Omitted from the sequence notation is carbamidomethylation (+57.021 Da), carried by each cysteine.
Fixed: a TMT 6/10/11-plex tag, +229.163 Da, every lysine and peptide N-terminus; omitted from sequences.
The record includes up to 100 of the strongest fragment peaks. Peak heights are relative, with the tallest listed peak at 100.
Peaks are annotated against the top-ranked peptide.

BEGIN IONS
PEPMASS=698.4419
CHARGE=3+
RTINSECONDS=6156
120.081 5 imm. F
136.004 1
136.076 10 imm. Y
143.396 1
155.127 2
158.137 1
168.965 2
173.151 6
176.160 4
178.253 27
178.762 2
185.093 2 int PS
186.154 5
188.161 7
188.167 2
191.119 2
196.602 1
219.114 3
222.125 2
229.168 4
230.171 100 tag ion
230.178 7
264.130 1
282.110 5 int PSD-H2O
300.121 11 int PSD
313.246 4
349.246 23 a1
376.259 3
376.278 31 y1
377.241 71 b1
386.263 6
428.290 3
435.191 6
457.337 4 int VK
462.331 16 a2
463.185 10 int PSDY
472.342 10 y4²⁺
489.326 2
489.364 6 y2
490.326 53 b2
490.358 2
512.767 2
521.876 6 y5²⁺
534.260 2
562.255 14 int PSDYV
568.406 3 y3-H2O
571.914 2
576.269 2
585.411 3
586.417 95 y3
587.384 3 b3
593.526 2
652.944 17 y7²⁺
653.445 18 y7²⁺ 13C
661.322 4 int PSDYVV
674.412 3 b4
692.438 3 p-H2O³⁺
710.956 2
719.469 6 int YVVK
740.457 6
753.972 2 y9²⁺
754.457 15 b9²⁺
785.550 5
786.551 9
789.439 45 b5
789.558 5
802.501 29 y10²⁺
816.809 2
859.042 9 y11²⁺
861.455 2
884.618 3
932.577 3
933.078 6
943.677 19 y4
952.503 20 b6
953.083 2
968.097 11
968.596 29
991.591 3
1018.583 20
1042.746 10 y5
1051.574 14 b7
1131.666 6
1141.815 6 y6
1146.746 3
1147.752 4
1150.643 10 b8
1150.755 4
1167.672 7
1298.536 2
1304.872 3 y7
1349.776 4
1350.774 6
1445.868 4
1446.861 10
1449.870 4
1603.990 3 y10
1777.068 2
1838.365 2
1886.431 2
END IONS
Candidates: {"FLPSDYVVKPLK": "99%"}
Mods: only the fixed ones
Theoretical neutral mass: 2092.2905 Da
Matched intensity: 71%
Bond coverage: 11 of 11
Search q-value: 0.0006
Protein match: Rhamnan synthesis F (Dhaf_4462, B8FVR3)
Protein's organism: Desulfitobacterium hafniense
Observed mass: 2092.304 Da
Peptide ends: one end was not made by the enzyme
Residues whose order the peaks leave open: none

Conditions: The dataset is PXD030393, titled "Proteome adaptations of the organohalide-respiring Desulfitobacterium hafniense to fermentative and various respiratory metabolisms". Sample species: Desulfitobacterium hafniense DCB-2. Sample details: strain: DCB-2; material: cells; extract: OFF-Gel peptide fraction; fraction: 11. Protease used: trypsin. Spectra from Orbitrap Fusion Lumos, fragmentation method HCD.